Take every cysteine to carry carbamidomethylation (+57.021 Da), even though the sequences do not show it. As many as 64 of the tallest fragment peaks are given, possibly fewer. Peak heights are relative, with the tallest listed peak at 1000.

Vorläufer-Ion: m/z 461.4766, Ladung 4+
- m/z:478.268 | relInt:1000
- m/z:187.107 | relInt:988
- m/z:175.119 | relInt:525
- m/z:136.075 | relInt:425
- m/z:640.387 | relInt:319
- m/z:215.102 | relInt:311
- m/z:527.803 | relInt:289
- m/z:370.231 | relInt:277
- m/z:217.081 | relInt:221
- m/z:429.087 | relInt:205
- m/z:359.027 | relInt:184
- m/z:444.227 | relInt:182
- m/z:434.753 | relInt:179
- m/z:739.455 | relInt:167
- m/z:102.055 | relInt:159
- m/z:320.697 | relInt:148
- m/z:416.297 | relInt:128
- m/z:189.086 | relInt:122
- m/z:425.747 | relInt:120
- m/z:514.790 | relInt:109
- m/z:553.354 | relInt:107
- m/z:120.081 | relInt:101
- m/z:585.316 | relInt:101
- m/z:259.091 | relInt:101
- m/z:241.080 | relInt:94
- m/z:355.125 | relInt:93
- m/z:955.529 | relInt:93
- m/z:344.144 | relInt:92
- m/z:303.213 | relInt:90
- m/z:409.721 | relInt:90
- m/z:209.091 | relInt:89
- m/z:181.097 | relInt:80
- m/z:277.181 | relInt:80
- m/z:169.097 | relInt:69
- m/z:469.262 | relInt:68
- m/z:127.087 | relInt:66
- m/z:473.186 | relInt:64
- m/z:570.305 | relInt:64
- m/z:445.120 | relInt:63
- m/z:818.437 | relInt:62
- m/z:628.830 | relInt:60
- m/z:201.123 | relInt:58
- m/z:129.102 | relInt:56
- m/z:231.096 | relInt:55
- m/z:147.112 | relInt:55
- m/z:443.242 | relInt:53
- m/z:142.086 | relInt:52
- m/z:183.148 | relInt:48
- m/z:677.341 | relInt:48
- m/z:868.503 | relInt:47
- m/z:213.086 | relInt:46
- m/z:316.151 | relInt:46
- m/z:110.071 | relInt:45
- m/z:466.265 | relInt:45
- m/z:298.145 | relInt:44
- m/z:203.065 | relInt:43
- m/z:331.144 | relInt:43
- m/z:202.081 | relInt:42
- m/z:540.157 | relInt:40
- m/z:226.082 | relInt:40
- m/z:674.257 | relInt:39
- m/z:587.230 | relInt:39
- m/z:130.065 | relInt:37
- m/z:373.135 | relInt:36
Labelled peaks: y1 175.119; y2 303.213; y3 416.297; y4 553.354; y4++ 277.181; y5 640.387; y5++ 320.697; y6 739.455; y6++ 370.231; y7 868.503; y7++ 434.753; y8 955.529; y8++ 478.268; y9++ 527.803; y10++ 585.316; y11++ 628.830; b2 215.102; b3 344.144; b4 473.186; b5 587.230; b6 674.257; y7-H2O++ 425.747; y8-H2O++ 469.262; y12-NH3++ 677.341; a2 187.107; a3 316.151; internal SE-CO 189.086; internal NS 202.081; internal SD 203.065; internal SE 217.081; internal EE-CO 231.096; internal EE-H2O 241.080; internal EE 259.091; internal EEN-H2O 355.125; internal EEN 373.135; immonium E 102.055; immonium H 110.071
Possible sequences:
* DVEENSDVSEVSHLKR (confidence 99%)
Chemical formula: C75H123N23O31
Calculated mass: 1841.8755 Da
Precursor mass error: +1.0 ppm
Intensity explained: 73%
Backbone bonds with an ion: 14 of 15
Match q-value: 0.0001
Neutral mass: 1841.877 Da

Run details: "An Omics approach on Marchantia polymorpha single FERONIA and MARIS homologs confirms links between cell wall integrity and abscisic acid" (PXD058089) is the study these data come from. Sampled organism(s): Marchantia polymorpha. Conditions of this sample: run type: fraction series; material: thallus with rhizoids; pooled conditions: Tak-1, Tak-2, Mpfer-1, Mpmri-1; extract: strong cation exchange fractionation; fraction: SCX fraction 7. Enzyme used for proteolysis: trypsin. Fragmentation was carried out by HCD, with Q Exactive Plus as the instrument.